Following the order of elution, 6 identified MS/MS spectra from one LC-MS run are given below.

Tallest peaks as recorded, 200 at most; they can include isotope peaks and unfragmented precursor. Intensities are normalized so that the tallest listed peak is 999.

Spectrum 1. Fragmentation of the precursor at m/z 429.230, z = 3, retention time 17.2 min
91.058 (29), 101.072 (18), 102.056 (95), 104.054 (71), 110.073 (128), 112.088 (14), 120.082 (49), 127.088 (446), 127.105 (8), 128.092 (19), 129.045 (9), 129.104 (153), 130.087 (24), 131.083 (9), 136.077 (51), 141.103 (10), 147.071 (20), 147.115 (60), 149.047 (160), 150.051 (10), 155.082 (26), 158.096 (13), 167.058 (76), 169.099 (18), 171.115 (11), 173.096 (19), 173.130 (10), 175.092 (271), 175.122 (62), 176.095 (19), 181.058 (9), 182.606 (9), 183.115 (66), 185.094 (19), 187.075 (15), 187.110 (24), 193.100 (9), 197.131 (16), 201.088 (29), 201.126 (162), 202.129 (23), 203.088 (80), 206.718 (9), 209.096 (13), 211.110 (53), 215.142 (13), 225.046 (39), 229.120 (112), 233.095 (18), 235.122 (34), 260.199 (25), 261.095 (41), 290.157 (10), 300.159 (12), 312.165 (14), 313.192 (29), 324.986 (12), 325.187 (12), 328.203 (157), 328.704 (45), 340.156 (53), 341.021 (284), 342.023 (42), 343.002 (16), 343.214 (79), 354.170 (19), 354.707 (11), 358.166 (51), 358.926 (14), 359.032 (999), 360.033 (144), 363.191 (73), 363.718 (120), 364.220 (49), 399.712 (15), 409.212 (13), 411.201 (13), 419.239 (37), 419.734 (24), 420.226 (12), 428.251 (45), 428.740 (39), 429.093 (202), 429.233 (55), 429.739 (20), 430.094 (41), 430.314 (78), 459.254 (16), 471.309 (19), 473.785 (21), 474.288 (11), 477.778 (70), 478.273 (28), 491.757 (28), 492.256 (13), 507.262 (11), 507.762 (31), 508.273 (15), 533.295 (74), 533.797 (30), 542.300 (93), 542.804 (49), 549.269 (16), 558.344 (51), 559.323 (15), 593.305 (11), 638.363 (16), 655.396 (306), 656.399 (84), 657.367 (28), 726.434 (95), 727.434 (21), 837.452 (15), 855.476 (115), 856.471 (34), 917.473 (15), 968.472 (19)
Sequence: AMEVEAPSKPAR, probability 0.99
Fragment annotation: 102.056: imm. E | 104.054: imm. M | 112.088: imm. R-NH3 | 158.096: y1-NH3 | 175.092: a2 | 175.122: y1 | 176.095: a2 M+1 | 203.088: b2 | 300.159: int(VEA) | 313.192: int(PSK) | 328.203: y6²⁺ | 328.704: y6²⁺ M+1 | 340.156: int(EVE-H2O) | 343.214: y3 | 358.166: int(EVE) | 363.718: y7²⁺ | 364.220: y7²⁺ M+1 | 419.239: y8-H2O²⁺ | 419.734: y8-NH3²⁺ | 429.233: p³⁺ | 471.309: y4 | 477.778: y9²⁺ | 533.295: y10-H2O²⁺ | 533.797: y10-H2O²⁺ M+1 | 542.300: y10²⁺ | 542.804: y10²⁺ M+1 | 558.344: y5 | 638.363: y6-NH3 | 655.396: y6 | 656.399: y6 M+1 | 726.434: y7 | 727.434: y7 M+1 | 855.476: y8

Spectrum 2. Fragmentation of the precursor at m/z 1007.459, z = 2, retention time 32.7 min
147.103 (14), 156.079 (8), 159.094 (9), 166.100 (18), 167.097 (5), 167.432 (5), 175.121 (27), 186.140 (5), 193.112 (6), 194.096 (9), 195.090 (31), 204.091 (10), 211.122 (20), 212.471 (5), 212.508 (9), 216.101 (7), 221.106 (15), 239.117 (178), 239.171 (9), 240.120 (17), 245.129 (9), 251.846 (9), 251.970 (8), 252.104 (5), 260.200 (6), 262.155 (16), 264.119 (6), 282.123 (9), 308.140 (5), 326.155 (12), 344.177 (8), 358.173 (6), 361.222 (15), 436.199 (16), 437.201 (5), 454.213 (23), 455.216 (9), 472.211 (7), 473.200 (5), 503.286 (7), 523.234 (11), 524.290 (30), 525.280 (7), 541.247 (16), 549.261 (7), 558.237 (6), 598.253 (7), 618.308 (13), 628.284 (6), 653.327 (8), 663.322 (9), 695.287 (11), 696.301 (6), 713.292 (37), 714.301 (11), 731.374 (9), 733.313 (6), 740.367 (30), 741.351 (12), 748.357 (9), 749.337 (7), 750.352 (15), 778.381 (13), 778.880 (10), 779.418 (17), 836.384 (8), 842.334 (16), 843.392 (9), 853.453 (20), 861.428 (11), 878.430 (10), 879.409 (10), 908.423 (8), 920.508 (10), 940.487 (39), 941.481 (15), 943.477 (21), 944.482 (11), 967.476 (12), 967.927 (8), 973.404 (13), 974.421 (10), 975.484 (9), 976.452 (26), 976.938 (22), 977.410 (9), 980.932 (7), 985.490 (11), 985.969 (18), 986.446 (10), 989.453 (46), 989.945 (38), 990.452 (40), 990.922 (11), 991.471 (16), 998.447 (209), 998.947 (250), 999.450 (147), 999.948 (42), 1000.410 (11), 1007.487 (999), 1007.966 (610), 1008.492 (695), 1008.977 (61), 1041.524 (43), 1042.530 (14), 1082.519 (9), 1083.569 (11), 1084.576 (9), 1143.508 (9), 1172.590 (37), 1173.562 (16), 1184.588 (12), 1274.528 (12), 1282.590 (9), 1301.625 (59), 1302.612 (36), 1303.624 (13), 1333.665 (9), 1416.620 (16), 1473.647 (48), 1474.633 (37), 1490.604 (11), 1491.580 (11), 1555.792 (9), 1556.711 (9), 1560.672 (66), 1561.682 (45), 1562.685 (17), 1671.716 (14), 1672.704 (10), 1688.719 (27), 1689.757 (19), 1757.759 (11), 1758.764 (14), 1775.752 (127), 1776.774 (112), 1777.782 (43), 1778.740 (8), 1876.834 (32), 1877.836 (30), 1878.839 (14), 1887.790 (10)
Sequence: HTSQSGDEMTSLSEYVSR, probability 0.99
Fragment annotation: 175.121: y1 | 211.122: a2 | 216.101: int(SQ) | 221.106: b2-H2O | 239.117: b2 | 240.120: b2 M+1 | 245.129: y2-NH3 | 262.155: y2 | 308.140: b3-H2O | 326.155: b3 | 361.222: y3 | 436.199: b4-H2O | 437.201: b4-H2O M+1 | 454.213: b4 | 455.216: b4 M+1 | 523.234: b5-H2O | 524.290: y4 | 541.247: b5 | 598.253: b6 | 653.327: y5 | 695.287: b7-H2O | 713.292: b7 | 714.301: b7 M+1 | 740.367: y6 | 836.384: y15-NH3²⁺ | 842.334: b8 | 853.453: y7 | 879.409: y16-H2O²⁺ | 940.487: y8 | 998.447: p-H2O²⁺ | 998.947: p-H2O²⁺ M+1 | 999.450: p-H2O²⁺ M+2 | 999.948: p-H2O²⁺ M+3 | 1041.524: y9 | 1042.530: y9 M+1 | 1172.590: y10 | 1274.528: b12 | 1301.625: y11 | 1416.620: y12 | 1473.647: y13 | 1490.604: b14 | 1560.672: y14 | 1561.682: y14 M+1 | 1562.685: y14 M+2 | 1671.716: y15-NH3 | 1688.719: y15 | 1757.759: y16-H2O | 1758.764: y16-NH3 | 1775.752: y16 | 1876.834: y17 | 1877.836: y17 M+1 | 1878.839: y17 M+2

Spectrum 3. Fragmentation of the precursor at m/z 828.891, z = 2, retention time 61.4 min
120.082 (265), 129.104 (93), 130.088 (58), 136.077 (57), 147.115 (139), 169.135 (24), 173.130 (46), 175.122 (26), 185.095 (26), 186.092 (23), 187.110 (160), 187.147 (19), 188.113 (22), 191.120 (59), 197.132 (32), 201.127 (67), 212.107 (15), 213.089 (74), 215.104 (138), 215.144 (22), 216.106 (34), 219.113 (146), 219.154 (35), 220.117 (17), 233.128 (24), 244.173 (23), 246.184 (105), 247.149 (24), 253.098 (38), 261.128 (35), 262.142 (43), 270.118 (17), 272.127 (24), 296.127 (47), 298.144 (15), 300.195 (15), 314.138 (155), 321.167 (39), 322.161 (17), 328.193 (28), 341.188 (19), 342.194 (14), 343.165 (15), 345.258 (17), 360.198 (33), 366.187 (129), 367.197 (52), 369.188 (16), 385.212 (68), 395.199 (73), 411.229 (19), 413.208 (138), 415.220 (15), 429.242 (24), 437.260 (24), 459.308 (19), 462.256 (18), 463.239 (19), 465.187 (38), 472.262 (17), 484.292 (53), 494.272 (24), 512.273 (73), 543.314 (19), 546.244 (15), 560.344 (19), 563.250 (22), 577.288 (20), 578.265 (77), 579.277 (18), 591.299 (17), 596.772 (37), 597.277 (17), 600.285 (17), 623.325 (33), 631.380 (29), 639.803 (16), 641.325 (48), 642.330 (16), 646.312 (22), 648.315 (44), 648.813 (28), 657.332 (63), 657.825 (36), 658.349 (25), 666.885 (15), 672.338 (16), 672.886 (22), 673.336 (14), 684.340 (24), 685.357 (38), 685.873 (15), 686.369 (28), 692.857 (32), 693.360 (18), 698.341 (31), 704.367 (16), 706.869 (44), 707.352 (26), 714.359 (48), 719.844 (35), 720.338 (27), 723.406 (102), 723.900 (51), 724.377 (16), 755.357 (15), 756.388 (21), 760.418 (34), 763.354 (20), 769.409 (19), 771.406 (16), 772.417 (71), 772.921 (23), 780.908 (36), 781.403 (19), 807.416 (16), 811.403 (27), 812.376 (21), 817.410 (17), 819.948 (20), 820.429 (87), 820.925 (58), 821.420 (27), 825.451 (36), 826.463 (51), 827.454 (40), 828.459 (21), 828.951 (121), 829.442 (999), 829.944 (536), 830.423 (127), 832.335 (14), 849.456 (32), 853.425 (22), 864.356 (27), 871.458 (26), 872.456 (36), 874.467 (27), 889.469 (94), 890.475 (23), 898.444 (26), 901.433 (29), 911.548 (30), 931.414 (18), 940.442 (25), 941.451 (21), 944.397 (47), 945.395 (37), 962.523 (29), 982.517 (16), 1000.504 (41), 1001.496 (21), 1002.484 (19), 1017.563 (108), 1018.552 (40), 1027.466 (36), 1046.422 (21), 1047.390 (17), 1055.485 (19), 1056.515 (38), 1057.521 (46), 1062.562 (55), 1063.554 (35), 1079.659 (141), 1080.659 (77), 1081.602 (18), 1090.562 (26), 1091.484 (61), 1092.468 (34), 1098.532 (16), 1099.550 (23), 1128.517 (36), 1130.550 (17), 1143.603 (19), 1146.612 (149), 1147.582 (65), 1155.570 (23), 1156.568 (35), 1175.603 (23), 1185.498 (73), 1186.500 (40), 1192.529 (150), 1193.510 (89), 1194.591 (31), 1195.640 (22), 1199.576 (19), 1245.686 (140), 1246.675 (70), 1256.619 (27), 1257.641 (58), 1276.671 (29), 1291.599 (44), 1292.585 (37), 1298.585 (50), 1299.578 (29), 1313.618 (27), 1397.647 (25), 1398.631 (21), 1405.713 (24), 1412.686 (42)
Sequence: FAFVTFDDHDTVDK, probability 0.99
Fragment annotation: 120.082: imm. F | 129.104: y1-H2O | 130.088: y1-NH3 | 147.115: y1 | 191.120: a2 | 219.113: b2 | 220.117: b2 M+1 | 262.142: y2 | 366.187: b3 | 462.256: y4 | 546.244: y9²⁺ | 577.288: y5 | 596.772: y10²⁺ | 597.277: y10²⁺ M+1 | 646.312: y11²⁺ | 714.359: y6 | 719.844: y12²⁺ | 755.357: y13²⁺ | 944.397: y8 | 945.395: y8 M+1 | 1091.484: y9 | 1192.529: y10 | 1291.599: y11

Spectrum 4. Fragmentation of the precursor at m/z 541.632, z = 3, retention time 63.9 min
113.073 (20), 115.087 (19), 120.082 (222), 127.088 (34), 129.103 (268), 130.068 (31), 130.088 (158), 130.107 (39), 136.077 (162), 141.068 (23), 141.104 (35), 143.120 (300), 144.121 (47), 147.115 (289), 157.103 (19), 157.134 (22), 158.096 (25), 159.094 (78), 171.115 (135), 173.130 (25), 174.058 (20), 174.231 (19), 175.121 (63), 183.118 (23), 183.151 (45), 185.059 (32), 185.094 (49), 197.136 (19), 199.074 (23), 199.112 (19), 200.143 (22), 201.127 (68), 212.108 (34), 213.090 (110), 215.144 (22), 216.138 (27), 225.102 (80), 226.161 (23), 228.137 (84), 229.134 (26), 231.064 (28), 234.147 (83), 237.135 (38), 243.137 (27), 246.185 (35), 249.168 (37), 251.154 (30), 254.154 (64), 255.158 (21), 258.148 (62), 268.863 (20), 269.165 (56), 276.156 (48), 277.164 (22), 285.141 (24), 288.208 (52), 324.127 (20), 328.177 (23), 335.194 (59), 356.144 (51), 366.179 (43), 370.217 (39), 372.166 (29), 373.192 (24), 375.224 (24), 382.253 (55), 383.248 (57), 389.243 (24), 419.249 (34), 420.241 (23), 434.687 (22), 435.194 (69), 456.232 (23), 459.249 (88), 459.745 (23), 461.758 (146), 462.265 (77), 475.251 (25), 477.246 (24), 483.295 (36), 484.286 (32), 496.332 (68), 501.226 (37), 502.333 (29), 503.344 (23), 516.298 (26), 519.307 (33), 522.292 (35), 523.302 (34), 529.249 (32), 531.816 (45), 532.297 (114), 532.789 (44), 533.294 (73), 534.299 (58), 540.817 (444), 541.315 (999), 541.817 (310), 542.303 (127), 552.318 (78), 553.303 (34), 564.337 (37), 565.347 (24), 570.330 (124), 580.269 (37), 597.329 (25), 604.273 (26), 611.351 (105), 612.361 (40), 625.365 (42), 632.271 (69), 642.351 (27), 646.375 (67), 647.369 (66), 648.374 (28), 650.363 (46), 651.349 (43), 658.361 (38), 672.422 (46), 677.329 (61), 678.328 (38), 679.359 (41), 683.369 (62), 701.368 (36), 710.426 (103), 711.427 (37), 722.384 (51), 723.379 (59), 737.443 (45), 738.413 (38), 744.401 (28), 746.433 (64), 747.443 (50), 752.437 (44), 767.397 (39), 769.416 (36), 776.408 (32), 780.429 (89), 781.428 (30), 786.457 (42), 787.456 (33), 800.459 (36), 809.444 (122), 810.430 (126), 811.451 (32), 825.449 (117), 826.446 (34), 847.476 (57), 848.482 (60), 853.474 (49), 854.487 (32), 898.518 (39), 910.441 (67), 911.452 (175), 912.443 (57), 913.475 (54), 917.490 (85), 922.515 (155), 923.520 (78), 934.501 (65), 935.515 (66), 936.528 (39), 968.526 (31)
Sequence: (carb)-TPKISMPDVDLHVK, probability 0.85
Fragment annotation: 129.103: y1-H2O | 130.088: y1-NH3 | 130.107: y1-H2O M+1 | 147.115: y1 | 246.185: y2 | 366.179: int(DLH) | 370.217: b3 | 383.248: y3 | 461.758: y8²⁺ | 483.295: b4 | 496.332: y4 | 552.318: b5-H2O | 553.303: b5-NH3 | 570.330: b5 | 611.351: y5 | 677.329: int(PDVDLH) | 678.328: int(PDVDLH) M+1 | 683.369: b6-H2O | 701.368: b6 | 710.426: y6 | 711.427: y6 M+1 | 780.429: b7-H2O | 781.428: b7-H2O M+1 | 825.449: y7 | 826.446: y7 M+1 | 922.515: y8 | 923.520: y8 M+1

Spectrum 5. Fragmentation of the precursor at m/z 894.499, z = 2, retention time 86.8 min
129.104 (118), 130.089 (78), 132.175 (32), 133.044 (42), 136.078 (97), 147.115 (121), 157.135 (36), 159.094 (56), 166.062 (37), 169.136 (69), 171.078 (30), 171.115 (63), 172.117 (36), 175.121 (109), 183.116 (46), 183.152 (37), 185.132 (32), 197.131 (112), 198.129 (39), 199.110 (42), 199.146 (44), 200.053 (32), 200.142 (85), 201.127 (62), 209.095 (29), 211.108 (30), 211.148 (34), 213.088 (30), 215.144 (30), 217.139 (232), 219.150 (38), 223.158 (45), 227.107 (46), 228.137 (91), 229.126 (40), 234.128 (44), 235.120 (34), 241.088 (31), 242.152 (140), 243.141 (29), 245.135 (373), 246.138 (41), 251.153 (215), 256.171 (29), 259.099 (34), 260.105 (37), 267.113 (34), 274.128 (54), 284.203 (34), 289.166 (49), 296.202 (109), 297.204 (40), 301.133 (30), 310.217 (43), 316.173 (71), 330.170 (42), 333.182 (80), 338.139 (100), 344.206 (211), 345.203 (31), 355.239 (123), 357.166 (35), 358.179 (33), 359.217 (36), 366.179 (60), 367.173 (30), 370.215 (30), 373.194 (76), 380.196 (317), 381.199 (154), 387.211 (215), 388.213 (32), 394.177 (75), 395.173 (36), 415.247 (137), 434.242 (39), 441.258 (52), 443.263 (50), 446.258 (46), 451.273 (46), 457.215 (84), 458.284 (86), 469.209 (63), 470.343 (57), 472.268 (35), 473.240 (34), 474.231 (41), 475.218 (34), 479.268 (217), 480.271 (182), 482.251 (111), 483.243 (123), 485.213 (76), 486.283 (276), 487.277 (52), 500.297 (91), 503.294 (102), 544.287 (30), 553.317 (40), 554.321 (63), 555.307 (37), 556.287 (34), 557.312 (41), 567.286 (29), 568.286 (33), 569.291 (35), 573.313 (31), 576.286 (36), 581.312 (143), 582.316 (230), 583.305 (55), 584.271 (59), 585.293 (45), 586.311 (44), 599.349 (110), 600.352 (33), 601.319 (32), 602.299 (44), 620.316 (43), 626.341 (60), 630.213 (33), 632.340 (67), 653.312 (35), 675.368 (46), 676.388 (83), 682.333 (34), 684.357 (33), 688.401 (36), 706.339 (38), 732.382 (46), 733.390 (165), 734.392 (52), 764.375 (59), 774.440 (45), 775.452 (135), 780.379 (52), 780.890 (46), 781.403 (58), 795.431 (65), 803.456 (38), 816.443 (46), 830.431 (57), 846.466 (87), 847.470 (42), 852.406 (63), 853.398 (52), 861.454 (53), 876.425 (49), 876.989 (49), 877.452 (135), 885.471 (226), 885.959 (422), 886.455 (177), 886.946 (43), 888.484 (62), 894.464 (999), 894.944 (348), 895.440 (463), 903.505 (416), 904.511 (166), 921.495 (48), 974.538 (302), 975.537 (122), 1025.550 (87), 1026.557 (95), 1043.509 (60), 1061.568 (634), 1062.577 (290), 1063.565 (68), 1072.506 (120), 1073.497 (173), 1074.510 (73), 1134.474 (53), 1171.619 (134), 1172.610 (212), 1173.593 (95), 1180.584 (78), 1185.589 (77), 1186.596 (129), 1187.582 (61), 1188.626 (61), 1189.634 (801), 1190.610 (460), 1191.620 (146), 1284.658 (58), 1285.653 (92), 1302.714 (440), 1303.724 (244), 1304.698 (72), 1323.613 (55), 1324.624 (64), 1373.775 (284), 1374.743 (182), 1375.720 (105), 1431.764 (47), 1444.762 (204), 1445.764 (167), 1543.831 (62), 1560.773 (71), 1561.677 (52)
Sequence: MLVAAIQSAGLTETLNR, probability 0.99
Fragment annotation: 157.135: int(AI-CO) | 171.115: int(VA) | 175.121: y1 | 185.132: int(AI) | 200.142: int(LN-CO) | 217.139: a2 | 228.137: int(LN) | 242.152: int(IQ) | 245.135: b2 | 246.138: b2 M+1 | 289.166: y2 | 344.206: b3 | 355.239: int(LVAA) | 415.247: b4 | 458.284: a5 | 486.283: b5 | 503.294: y4 | 586.311: y11-H2O²⁺ | 599.349: b6 | 600.352: b6 M+1 | 632.340: y5 | 733.390: y6 | 734.392: y6 M+1 | 846.466: y7 | 847.470: y7 M+1 | 885.471: b9 | 885.959: p-NH3²⁺ | 886.455: p-NH3²⁺ M+1 | 903.505: y8 | 904.511: y8 M+1 | 974.538: y9 | 975.537: y9 M+1 | 1061.568: y10 | 1062.577: y10 M+1 | 1171.619: y11-H2O | 1172.610: y11-NH3 | 1189.634: y11 | 1285.653: y12-NH3 | 1302.714: y12 | 1303.724: y12 M+1 | 1373.775: y13 | 1444.762: y14 | 1445.764: y14 M+1 | 1543.831: y15

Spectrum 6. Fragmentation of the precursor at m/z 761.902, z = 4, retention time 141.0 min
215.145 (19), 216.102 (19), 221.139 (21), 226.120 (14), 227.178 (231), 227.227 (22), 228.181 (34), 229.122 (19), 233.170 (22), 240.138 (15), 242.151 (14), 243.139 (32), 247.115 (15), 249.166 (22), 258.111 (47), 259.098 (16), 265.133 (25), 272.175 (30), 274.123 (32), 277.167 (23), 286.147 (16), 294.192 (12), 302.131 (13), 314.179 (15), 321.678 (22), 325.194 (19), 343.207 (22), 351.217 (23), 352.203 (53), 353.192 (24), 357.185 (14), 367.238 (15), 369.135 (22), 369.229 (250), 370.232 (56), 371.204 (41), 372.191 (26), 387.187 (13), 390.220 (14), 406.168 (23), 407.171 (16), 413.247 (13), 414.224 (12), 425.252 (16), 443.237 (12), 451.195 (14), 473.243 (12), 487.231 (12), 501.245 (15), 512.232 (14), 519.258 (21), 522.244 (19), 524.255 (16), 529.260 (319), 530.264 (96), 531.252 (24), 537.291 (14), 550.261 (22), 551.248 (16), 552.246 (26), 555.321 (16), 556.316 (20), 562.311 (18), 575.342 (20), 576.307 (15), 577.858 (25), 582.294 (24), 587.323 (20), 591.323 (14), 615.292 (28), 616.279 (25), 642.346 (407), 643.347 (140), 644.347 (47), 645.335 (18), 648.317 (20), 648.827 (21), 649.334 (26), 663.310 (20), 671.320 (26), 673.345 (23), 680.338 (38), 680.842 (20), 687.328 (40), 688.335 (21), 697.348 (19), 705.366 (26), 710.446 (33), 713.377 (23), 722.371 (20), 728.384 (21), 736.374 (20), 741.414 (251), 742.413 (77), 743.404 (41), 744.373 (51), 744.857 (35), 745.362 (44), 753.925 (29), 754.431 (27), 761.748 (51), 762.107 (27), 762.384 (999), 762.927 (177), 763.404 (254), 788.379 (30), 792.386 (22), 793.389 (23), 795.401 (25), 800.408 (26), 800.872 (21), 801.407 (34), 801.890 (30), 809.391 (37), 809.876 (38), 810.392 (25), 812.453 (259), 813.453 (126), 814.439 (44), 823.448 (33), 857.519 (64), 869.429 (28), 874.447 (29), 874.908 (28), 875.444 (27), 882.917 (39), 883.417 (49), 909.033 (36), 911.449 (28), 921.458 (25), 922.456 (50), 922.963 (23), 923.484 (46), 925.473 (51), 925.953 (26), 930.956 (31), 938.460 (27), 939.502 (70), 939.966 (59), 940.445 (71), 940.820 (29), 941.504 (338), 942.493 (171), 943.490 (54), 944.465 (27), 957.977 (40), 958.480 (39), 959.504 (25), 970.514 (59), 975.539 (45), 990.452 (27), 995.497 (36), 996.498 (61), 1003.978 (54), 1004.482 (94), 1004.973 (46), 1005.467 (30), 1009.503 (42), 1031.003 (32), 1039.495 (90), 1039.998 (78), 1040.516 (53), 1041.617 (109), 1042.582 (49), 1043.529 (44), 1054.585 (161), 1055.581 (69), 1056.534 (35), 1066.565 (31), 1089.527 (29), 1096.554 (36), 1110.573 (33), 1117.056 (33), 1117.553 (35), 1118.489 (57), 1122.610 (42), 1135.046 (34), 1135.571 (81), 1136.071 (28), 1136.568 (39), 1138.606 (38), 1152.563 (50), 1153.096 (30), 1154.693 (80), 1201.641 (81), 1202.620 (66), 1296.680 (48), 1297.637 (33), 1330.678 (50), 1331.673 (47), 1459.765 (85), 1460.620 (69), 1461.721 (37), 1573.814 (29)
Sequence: LLYGTEVHTDTNKIEEFLEAVLC(cam)PPR, probability 0.90
Fragment annotation: 216.102: int(TN) | 227.178: b2 | 228.181: b2 M+1 | 229.122: int(EV) | 265.133: y4²⁺ | 272.175: y2 | 274.123: int(LC(cam)) | 321.678: y5²⁺ | 351.217: y3-H2O | 352.203: y3-NH3 | 369.229: y3 | 370.232: y3 M+1 | 371.204: y6²⁺ | 406.168: int(EEF) | 512.232: y4-NH3 | 529.260: y4 | 530.264: y4 M+1 | 642.346: y5 | 643.347: y5 M+1 | 644.347: y5 M+2 | 741.414: y6 | 742.413: y6 M+1 | 812.453: y7 | 813.453: y7 M+1 | 922.456: b16²⁺ | 922.963: b16²⁺ M+1 | 923.484: y8-H2O | 941.504: y8 | 1043.529: b18-H2O²⁺ | 1054.585: y9 | 1055.581: y9 M+1 | 1066.565: y18²⁺ | 1117.056: b19²⁺ | 1117.553: b19²⁺ M+1 | 1152.563: b20²⁺ | 1201.641: y10 | 1330.678: y11 | 1331.673: y11 M+1 | 1459.765: y12

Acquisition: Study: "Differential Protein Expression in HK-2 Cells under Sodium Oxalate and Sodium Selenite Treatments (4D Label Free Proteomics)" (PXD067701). Sample source (organism): Homo sapiens. Sample conditions: strain: HK-2; material: cells; treatment: sodium oxalate. Proteins were cut into peptides with trypsin. Data were collected with HCD fragmentation on Q Exactive.